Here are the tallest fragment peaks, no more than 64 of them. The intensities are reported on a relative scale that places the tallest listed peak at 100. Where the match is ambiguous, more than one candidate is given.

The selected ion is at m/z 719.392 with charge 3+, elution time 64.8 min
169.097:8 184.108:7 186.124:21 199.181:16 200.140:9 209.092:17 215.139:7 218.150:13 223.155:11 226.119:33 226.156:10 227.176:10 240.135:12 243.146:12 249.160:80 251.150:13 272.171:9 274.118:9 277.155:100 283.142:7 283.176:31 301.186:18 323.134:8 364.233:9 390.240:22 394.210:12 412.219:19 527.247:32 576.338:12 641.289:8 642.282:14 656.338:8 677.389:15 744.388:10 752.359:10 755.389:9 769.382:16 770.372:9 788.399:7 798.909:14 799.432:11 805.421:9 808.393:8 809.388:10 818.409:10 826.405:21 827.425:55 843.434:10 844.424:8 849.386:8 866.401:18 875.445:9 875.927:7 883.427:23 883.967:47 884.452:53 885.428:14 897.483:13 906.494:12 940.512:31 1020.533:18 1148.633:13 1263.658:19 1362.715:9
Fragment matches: 218.150 y2 +AK; 576.338 y6; 677.389 y7 +T; 906.494 y9 +TQ; 1020.533 y10 +N; 1148.633 y11 +K; 1263.658 y12 +D; 1362.715 y13 +V; 755.389 y14^2 +F; 798.909 y15^2 +S; 827.425 y16^2 +G; 883.967 y17^2 +I; 940.512 y18^2 +I; 277.155 b2 +IY; 390.240 b3 +I; 200.140 y2-H2O; 818.409 y16-H2O^2; 875.445 y17-NH3^2; 249.160 a2; 199.181 internal II-CO; 227.176 internal II; 243.146 internal KN
Possible peptides:
#1 IYIIGSFVDKNTQTGTSLAK (very strong, 99%)
PTMs: none
Molecular formula: C97H158N24O31
Intensity explained: 47%
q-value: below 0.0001
Protein: tRNA methyltransferase 10 homolog C (Trmt10c, Q3UFY8)
Protein's organism: Mus musculus
Measured neutral mass: 2155.154 Da
Order taken from the database: I1-Y2, T12-Q13, G15-L18, A19-K20

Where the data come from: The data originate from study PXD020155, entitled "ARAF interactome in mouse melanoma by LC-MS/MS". The biological source of the sample is Mus musculus. Recorded for this sample: strain: NRAS-mutated mouse melanoma cells; material: cultured melanoma cells; medium: HAM F-12 with 10% fetal bovine serum; extract: anti-ARAF immunoprecipitation, on-bead tryptic digest. Proteins were digested with trypsin. Instrument: Q Exactive HF-X, HCD.